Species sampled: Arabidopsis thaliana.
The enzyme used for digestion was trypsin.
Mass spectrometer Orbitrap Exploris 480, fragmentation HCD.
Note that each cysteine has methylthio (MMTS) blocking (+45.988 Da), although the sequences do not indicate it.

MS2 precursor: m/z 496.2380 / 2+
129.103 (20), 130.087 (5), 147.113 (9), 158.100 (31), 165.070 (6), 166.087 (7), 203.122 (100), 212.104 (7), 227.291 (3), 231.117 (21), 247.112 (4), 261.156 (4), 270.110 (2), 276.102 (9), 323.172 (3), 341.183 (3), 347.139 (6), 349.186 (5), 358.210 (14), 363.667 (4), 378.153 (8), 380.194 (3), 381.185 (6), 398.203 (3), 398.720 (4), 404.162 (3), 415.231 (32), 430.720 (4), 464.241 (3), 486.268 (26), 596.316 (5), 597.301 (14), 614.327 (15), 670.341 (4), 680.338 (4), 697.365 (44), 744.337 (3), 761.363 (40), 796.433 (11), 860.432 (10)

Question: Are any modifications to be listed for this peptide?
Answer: Yes. On the peptide: oxidation on M3.

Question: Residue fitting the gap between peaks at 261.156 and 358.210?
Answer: The residue mass of proline (P) is 97.053, which matches the gap of 97.054.

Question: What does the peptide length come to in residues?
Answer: 9 amino acid residues.

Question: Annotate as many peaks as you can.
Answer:
203.122 → a2
697.365 → y7-CH4SO
761.363 → y7
415.231 → y4
486.268 → y5
231.117 → b2
129.103 → y1-H2O
614.327 → y6
597.301 → y6-NH3
358.210 → y3
796.433 → y8-CH4SO
860.432 → y8
276.102 → int M[Oxidation]Q
147.113 → y1
378.153 → b3
212.104 → int PN
381.185 → y7++
347.139 → int M[Oxidation]QA
130.087 → y1-NH3
349.186 → y7-CH4SO++
247.112 → int VM[Oxidation]
398.720 → y8-CH4SO++
430.720 → y8++
261.156 → y2
341.183 → y3-NH3
398.203 → y4-NH3
404.162 → int M[Oxidation]QAG
744.337 → y7-NH3
464.241 → parent-CH4SO++

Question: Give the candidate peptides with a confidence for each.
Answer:
  MVM[Oxidation]QAGPNK (confidence 99%)

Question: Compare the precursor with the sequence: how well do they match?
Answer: The expected m/z is 496.2386, making the error -1.2 ppm.

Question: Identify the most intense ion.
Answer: The ion a2 gives the peak at m/z 203.122; it corresponds to the first 2 residues (MV), charge 1+, minus CO.

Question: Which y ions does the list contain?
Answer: y1, y2, y3, y4, y5, y6, y7 and y8.

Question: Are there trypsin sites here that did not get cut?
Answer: No missed sites.